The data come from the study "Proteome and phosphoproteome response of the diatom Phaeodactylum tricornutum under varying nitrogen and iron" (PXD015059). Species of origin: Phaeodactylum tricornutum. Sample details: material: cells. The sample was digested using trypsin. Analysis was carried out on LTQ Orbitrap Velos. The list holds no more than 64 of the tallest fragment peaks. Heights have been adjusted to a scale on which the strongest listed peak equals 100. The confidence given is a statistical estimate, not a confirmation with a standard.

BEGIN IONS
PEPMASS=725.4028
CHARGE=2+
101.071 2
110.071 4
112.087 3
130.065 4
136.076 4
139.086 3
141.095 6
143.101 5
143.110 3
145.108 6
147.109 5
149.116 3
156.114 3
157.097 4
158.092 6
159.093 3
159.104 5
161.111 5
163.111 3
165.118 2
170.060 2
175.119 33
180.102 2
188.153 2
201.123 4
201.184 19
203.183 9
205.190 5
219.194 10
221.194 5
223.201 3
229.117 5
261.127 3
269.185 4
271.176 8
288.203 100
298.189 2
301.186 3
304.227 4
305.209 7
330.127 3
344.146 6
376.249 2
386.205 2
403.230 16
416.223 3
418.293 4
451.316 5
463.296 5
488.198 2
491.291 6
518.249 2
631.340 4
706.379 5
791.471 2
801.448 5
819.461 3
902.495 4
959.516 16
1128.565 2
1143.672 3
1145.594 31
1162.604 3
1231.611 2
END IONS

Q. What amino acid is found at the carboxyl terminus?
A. Arginine (R)

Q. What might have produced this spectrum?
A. [iTRAQ8plex]-WGTGILDDIR, probability 0.99

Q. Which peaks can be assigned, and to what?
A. 112.087 [immonium R-NH3] | 158.092 [y(1)-NH3] | 159.093 [immonium W] | 175.119 [y(1)] | 201.123 [int. LD-CO] | 229.117 [int. LD] | 271.176 [y(2)-NH3] | 288.203 [y(2)] | 344.146 [int. LDD] | 386.205 [y(3)-NH3] | 403.230 [y(3)] | 463.296 [a(1)] | 491.291 [b(1)] | 631.340 [y(5)] | 706.379 [b(4)] | 791.471 [a(5)] | 801.448 [y(7)] | 819.461 [b(5)] | 902.495 [y(8)] | 959.516 [y(9)] | 1162.604 [b(8)]